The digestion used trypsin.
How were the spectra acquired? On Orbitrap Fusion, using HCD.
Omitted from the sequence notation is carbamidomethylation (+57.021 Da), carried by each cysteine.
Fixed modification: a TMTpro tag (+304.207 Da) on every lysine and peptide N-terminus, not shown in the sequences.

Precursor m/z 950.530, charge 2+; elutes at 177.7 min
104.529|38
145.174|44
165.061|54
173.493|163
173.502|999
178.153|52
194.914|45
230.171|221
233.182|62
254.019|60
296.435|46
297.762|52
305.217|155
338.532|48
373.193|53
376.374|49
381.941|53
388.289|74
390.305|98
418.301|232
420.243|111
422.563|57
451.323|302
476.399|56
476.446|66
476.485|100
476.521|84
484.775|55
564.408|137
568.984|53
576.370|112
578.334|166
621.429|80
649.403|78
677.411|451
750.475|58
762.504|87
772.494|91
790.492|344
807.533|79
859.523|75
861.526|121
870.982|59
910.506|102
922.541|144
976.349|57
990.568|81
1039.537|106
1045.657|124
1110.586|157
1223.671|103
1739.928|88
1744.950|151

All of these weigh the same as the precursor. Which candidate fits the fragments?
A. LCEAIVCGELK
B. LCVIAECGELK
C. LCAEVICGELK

B
Count the b and y ions that match: 7 for A, 11 for B and 7 for C.

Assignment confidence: high
Identified fragments: [(305.217, "cleaved tag"), (373.193, "int CVI"), (390.305, "a1"), (418.301, "b1"), (451.323, "y1"), (564.408, "y2"), (578.334, "b2"), (649.403, "a3"), (750.475, "y4"), (790.492, "b4"), (861.526, "b5"), (910.506, "y5"), (990.568, "b6"), (1110.586, "y7"), (1223.671, "y8")]